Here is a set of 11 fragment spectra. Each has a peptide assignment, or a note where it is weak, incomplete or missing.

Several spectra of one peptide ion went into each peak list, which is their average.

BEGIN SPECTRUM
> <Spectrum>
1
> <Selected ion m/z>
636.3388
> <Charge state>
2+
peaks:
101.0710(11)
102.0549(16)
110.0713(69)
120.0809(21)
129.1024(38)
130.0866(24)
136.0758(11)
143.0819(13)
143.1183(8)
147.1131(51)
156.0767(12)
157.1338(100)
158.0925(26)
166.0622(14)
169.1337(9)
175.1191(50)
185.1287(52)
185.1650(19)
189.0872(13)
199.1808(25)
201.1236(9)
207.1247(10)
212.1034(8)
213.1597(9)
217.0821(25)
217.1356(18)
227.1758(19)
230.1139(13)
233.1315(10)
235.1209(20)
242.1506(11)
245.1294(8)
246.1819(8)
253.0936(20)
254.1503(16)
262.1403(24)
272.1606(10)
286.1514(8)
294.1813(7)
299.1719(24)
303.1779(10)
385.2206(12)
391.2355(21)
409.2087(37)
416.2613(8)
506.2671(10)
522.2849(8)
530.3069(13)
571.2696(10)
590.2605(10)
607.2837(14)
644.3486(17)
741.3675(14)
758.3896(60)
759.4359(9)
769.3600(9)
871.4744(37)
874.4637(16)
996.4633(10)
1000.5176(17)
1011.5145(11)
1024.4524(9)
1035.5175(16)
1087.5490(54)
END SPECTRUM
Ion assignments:
* 175.12 = y1
* 303.18 = y2
* 416.26 = y3
* 530.31 = y4
* 644.35 = y5
* 758.39 = y6
* 871.47 = y7
* 1000.52 = y8
* 1087.55 = y9
* 185.13 = b2
* 272.16 = b3
* 158.09 = y1-NH3
* 286.15 = y2-NH3
* 741.37 = y6-NH3
* 254.15 = b3-H2O
* 157.13 = a2
* 101.07 = Q immonium
* 102.05 = E immonium
Best match: ALSEINNNLQR
Assignment confidence: 99%
Competing matches: nothing close
Modifications: none
Formula: C52H90N18O19
Organism: Escherichia coli

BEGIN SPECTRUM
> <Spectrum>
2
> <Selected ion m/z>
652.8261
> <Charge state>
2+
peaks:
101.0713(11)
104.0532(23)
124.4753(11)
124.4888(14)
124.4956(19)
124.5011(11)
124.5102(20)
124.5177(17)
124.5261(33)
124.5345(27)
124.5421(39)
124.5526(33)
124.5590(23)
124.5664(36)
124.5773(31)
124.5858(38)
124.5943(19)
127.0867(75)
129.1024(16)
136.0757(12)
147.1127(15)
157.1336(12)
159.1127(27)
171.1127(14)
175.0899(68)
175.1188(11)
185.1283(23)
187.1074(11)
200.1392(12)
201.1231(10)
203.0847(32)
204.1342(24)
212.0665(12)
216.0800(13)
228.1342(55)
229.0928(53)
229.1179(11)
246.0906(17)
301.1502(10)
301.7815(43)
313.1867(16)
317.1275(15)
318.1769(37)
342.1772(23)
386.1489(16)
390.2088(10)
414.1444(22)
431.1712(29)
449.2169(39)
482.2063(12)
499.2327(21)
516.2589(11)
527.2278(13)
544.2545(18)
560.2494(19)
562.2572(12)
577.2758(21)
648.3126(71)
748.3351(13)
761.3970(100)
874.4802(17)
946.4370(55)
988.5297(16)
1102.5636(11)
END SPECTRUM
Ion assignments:
* 147.11 = y1
* 204.13 = y2
* 318.18 = y3
* 449.22 = y4
* 577.28 = y5
* 648.31 = y6
* 761.40 = y7
* 874.48 = y8
* 988.53 = y9
* 1102.56 = y10
* 203.08 = b2
* 317.13 = b3
* 431.17 = b4
* 544.25 = b5
* 129.10 = y1-H2O
* 187.11 = y2-NH3
* 301.15 = y3-NH3
* 560.25 = y5-NH3
* 414.14 = b4-NH3
* 527.23 = b5-NH3
* 175.09 = a2
* 516.26 = a5
* 313.19 = int LAQ
* 342.18 = int NNI
* 101.07 = Q immonium
* 104.05 = M immonium
Best match: AMNNILAQMNGK
Assignment confidence: 99%
Competing matches: nothing close
Modifications: none
Formula: C53H93N17O17S2
Organism: Escherichia coli

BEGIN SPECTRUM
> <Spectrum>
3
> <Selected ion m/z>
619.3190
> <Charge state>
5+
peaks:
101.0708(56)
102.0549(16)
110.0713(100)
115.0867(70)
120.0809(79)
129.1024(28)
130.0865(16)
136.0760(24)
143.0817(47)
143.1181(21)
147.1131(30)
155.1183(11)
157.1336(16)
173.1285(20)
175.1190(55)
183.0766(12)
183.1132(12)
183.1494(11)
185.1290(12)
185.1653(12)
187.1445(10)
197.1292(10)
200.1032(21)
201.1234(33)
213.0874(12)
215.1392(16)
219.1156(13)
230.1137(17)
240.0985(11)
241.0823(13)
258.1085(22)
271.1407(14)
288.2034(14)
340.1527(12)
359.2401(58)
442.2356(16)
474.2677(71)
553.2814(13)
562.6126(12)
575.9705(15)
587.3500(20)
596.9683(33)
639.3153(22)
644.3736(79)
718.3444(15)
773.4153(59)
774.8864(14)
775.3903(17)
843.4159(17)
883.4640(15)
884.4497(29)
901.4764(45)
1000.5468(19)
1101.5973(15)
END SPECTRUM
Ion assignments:
* 175.12 = y1
* 288.20 = y2
* 359.24 = y3
* 474.27 = y4
* 587.35 = y5
* 644.37 = y6
* 773.42 = y7
* 901.48 = y8
* 1000.55 = y9
* 1101.60 = y10
* 143.08 = b2
* 271.14 = b3
* 883.46 = y8-H2O
* 884.45 = y8-NH3
* 442.24 = y8-H2O(2+)
* 115.09 = a2
* 157.13 = int AI-CO
* 173.13 = int TV-CO
* 183.11 = int TV-H2O
* 185.13 = int AI
* 200.10 = int AQ
* 201.12 = int TV
* 230.11 = int QE-CO
* 240.10 = int QE-H2O
* 258.11 = int QE
* 101.07 = Q immonium
* 102.05 = E immonium
* 110.07 = H immonium
* 120.08 = F immonium
Best match: AAQEVANHLGTVHHEIHFTVQEGLDAIR
Assignment confidence: 90%
Competing matches: nothing close
Modifications: none
Formula: C135H210N42O42
Organism: Escherichia coli

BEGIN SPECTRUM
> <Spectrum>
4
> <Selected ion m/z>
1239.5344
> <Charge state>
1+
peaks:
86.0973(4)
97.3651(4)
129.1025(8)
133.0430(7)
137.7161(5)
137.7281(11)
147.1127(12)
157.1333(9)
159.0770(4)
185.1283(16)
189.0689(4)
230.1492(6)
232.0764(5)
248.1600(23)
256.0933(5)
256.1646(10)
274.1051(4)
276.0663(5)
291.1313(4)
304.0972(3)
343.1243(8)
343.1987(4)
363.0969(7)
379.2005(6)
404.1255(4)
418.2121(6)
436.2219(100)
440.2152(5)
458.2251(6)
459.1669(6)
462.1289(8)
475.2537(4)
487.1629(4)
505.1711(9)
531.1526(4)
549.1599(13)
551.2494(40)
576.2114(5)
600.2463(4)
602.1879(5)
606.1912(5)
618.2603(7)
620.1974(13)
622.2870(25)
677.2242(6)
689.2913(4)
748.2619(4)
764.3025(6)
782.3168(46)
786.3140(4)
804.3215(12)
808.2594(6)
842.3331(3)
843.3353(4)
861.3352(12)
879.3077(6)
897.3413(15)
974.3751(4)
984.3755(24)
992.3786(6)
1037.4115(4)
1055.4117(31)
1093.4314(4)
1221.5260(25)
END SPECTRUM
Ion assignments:
* 147.11 = y1
* 248.16 = y2
* 379.20 = y3
* 436.22 = y4
* 551.25 = y5
* 622.29 = y6
* 782.32 = y7
* 897.34 = y8
* 984.38 = y9
* 1055.41 = y10
* 185.13 = b2
* 256.16 = b3
* 343.20 = b4
* 458.23 = b5
* 618.26 = b6
* 689.29 = b7
* 804.32 = b8
* 861.34 = b9
* 992.38 = b10
* 1093.43 = b11
* 129.10 = y1-H2O
* 230.15 = y2-H2O
* 418.21 = y4-H2O
* 764.30 = y7-H2O
* 1037.41 = y10-H2O
* 600.25 = b6-H2O
* 786.31 = b8-H2O
* 843.34 = b9-H2O
* 974.38 = b10-H2O
* 157.13 = a2
* 1221.53 = precursor-H2O
* 159.08 = int AS
* 189.07 = int GM
* 232.08 = int C(+57.02)A
* 256.09 = int ASD-H2O
* 274.11 = int ASD
* 276.07 = int DC(+57.02)
* 304.10 = int DGM
* 363.10 = int SDC(+57.02)
* 404.13 = int C(+57.02)ADG
* 462.13 = int DC(+57.02)AD
* 86.10 = L/I immonium
* 133.04 = C(cam) immonium
Best match: AIASDC(+57.02)ADGMTK
Assignment confidence: 99%
Competing matches: nothing close
Modifications: carbamidomethylation on C6
Formula: C48H82N14O20S2
Organism: Escherichia coli

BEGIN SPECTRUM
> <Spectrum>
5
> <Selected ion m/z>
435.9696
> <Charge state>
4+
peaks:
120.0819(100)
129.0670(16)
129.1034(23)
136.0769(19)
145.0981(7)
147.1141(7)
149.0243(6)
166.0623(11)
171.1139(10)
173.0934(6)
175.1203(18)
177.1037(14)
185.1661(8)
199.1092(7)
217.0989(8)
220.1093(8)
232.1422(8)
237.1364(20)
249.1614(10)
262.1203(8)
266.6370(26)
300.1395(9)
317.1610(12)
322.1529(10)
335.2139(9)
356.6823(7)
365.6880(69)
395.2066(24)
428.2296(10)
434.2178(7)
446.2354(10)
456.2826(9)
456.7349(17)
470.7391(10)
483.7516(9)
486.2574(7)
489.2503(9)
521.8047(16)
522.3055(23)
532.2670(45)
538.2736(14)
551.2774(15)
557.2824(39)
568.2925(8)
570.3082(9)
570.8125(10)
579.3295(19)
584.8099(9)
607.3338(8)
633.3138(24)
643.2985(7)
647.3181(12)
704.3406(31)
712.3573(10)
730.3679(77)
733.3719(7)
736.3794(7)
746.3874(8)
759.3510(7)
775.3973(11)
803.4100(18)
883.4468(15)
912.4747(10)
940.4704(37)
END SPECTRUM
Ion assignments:
* 175.12 = y1
* 232.14 = y2
* 395.21 = y3
* 532.27 = y4
* 266.64 = y4(2+)
* 633.31 = y5
* 317.16 = y5(2+)
* 730.37 = y6
* 365.69 = y6(2+)
* 434.22 = y7(2+)
* 483.75 = y8(2+)
* 446.24 = y11(3+)
* 733.37 = y12(2+)
* 489.25 = y12(3+)
* 538.27 = y13(3+)
* 557.28 = y14(3+)
* 129.07 = b2
* 712.36 = y6-H2O
* 356.68 = y6-H2O(2+)
* 171.11 = int PT-CO
* 199.11 = int PT
* 237.14 = int VH
* 120.08 = F immonium
* 136.08 = Y immonium
Best match: AGFEVRDVHPTHYGR
Assignment confidence: 99%
Competing matches: nothing close
Modifications: none
Formula: C77H113N25O22
Organism: Escherichia coli

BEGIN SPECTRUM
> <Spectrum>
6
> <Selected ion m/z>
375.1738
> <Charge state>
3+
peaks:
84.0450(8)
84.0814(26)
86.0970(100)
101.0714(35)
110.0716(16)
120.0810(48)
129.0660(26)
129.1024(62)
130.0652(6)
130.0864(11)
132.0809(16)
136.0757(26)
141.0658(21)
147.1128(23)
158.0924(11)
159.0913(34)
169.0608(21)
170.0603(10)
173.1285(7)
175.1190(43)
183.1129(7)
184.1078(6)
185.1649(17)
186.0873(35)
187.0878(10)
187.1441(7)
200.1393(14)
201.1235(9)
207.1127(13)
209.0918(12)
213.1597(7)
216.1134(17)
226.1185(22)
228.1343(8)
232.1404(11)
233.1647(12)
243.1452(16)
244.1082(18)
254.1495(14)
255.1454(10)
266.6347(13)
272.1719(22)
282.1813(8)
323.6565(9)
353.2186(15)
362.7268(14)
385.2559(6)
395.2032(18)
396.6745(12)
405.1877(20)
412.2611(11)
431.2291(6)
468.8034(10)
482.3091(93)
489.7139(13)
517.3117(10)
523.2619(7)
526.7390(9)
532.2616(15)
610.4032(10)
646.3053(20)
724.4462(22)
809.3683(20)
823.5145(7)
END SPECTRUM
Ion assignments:
* 175.12 = y1
* 232.14 = y2
* 395.20 = y3
* 532.26 = y4
* 266.63 = y4(2+)
* 646.31 = y5
* 323.66 = y5(2+)
* 809.37 = y6
* 405.19 = y6(2+)
* 526.74 = y8(2+)
* 129.07 = b2
* 158.09 = y1-NH3
* 396.67 = y6-NH3(2+)
* 489.71 = y7-NH3(2+)
* 101.07 = a2
* 110.07 = H immonium
* 136.08 = Y immonium
* 159.09 = W immonium
Best match: AGWYNHYGR
Assignment confidence: 99%
Competing matches: nothing close
Modifications: none
Formula: C52H66N16O13
Organism: Escherichia coli

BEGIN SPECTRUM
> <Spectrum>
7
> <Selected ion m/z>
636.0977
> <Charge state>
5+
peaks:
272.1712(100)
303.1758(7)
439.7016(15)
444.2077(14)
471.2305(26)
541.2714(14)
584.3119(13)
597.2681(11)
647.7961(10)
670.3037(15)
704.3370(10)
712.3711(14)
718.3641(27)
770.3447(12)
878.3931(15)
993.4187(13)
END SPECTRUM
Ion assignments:
* 718.36 = y6
* 878.39 = y7
* 439.70 = y7(2+)
* 993.42 = y8
* 597.27 = y10(2+)
* 647.80 = y11(2+)
* 704.34 = y12(2+)
* 444.21 = b4
* 670.30 = b6
* 770.34 = b14(2+)
Best match: AEKDPEEGGMRPNQMVLTSIDC(+57.02)PTC(+57.02)GRK
Assignment confidence: 90%
Competing matches: nothing close
Modifications: carbamidomethylation on C22 and carbamidomethylation on C25
Formula: C128H214N40O46S4
Organism: Escherichia coli

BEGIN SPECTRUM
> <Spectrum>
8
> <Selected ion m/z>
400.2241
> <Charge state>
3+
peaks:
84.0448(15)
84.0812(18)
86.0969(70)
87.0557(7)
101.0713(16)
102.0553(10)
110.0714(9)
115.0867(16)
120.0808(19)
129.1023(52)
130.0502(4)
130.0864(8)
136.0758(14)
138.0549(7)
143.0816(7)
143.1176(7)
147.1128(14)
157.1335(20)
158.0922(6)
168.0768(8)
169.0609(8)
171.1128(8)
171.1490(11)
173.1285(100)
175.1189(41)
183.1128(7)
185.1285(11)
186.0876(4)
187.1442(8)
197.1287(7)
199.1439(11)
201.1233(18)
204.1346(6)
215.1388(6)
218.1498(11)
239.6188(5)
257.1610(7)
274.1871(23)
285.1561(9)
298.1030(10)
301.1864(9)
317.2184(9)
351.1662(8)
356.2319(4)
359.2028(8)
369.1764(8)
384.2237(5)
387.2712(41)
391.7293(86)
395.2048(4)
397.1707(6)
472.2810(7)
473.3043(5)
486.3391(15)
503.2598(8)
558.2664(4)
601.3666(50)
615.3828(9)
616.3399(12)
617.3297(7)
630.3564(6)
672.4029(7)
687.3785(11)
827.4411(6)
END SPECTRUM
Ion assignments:
* 147.11 = y1
* 204.13 = y2
* 301.19 = y3
* 827.44 = y8
* 143.08 = b2
* 687.38 = b7
* 129.10 = y1-H2O
* 130.09 = y1-NH3
* 115.09 = a2
* 84.08 = K-NH3 immonium
* 87.06 = N immonium
* 120.08 = F immonium
Best match: AATKPAFNPPGK
Assignment confidence: 90%
Competing matches: nothing close
Modifications: none
Formula: C55H87N15O15
Organism: Escherichia coli

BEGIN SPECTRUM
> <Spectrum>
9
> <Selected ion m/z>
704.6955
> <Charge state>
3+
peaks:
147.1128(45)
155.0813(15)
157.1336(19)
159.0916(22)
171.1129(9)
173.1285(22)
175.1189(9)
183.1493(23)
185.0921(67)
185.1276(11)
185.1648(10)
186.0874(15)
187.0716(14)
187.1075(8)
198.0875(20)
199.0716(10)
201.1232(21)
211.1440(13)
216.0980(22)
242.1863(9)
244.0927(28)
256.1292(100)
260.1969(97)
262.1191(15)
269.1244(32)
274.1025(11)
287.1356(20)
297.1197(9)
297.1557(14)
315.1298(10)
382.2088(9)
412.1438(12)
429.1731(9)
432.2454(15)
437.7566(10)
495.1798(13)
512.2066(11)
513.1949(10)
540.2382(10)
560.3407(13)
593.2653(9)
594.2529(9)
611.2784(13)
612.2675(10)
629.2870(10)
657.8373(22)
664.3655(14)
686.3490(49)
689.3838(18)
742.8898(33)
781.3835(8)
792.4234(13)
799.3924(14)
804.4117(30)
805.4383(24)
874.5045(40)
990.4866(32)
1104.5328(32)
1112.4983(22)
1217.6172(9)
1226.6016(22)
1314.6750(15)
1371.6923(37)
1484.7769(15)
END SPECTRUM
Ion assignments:
* 147.11 = y1
* 260.20 = y2
* 432.25 = y4
* 560.34 = y5
* 689.38 = y6
* 804.41 = y7
* 990.49 = y8
* 1104.53 = y9
* 1217.62 = y10
* 1314.68 = y11
* 657.84 = y11(2+)
* 1371.69 = y12
* 686.35 = y12(2+)
* 1484.78 = y13
* 742.89 = y13(2+)
* 792.42 = y14(2+)
* 186.09 = b2
* 242.19 = y2-H2O
* 297.12 = b4-NH3
* 512.21 = b6-NH3
* 611.28 = b7-NH3
* 781.38 = b9-NH3
* 155.08 = int GP
* 171.11 = int IG
* 173.13 = int TV-CO
* 183.15 = int PL-CO
* 198.09 = int NT-H2O
* 201.12 = int TV
* 211.14 = int PL
* 216.10 = int NT
* 269.12 = int ANT-H2O
* 287.14 = int ANT
* 382.21 = int GPLN
* 159.09 = W immonium
Best match: ANGANTVIGPLNWDEKGDLK
Assignment confidence: 99%
Competing matches: nothing close
Modifications: none
Formula: C92H146N26O31
Organism: Escherichia coli

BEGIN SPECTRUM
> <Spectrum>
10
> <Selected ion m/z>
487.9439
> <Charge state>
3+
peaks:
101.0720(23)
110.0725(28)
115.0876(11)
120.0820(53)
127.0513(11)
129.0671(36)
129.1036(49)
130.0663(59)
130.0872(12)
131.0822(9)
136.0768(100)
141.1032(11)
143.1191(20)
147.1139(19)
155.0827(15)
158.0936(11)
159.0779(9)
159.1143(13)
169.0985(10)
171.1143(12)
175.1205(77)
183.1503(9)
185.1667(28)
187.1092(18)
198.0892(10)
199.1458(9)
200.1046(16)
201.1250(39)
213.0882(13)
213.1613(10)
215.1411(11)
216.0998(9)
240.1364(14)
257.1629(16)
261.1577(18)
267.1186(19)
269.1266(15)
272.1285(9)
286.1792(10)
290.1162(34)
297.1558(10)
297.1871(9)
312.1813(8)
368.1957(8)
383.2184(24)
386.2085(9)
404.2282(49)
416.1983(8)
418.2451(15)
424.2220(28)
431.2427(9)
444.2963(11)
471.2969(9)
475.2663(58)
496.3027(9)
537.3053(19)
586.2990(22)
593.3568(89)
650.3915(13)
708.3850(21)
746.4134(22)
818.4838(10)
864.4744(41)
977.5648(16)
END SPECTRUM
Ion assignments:
* 175.12 = y1
* 312.18 = y2
* 383.22 = y3
* 496.30 = y4
* 593.36 = y5
* 708.39 = y6
* 404.23 = y7(2+)
* 864.47 = y8
* 977.56 = y9
* 129.07 = b2
* 200.10 = b3
* 386.21 = b5
* 158.09 = y1-NH3
* 269.13 = b4-H2O
* 368.20 = b5-H2O
* 101.07 = a2
* 198.09 = int GAS-H2O
* 216.10 = int GAS
* 272.13 = int GVD
* 286.18 = int SVV
* 110.07 = H immonium
Best match: AGASVVIGVDPIAHR
Assignment confidence: 99%
Competing matches: nothing close
Modifications: none
Formula: C64H108N20O19
Organism: Escherichia coli

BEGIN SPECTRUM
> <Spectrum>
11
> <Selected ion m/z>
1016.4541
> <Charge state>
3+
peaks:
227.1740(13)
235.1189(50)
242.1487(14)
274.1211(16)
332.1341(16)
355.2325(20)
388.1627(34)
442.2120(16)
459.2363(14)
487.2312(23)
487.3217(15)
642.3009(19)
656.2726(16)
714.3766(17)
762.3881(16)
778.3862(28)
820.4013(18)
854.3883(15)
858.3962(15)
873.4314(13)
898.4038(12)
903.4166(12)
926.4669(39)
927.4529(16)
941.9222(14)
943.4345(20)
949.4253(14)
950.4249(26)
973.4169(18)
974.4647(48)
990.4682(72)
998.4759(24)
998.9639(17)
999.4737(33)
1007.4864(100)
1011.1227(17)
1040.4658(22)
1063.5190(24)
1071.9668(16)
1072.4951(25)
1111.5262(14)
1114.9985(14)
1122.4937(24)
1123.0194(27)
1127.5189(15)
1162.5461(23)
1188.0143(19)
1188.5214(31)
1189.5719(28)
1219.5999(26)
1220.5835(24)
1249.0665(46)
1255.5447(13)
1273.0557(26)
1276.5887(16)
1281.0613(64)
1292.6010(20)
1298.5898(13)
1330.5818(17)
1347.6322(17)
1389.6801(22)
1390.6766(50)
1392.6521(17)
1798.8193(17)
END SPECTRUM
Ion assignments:
* 762.39 = y8
* 974.46 = y10
* 1111.53 = y11
* 898.40 = y17(2+)
* 941.92 = y18(2+)
* 1071.97 = y20(2+)
* 1122.49 = y21(2+)
* 1188.01 = y22(2+)
* 1281.06 = y24(2+)
* 1330.58 = y25(2+)
* 274.12 = b3
* 388.16 = b4
* 487.23 = b5
* 1249.07 = y24-CH4SO(2+)
* 1298.59 = y25-CH4SO(2+)
* 656.27 = b7-NH3
* 1188.52 = b12-CH4SO
* 459.24 = a5
Best match: AMANVGEMTLM(+15.99)SHFAEAEHPDGISGAMAR
Assignment confidence: 75%
Competing matches: AMANVGEM(+15.99)TLMSHFAEAEHPDGISGAMAR - 10%
Organism: Escherichia coli

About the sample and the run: Source organism: Escherichia coli. Fragmentation technique: HCD.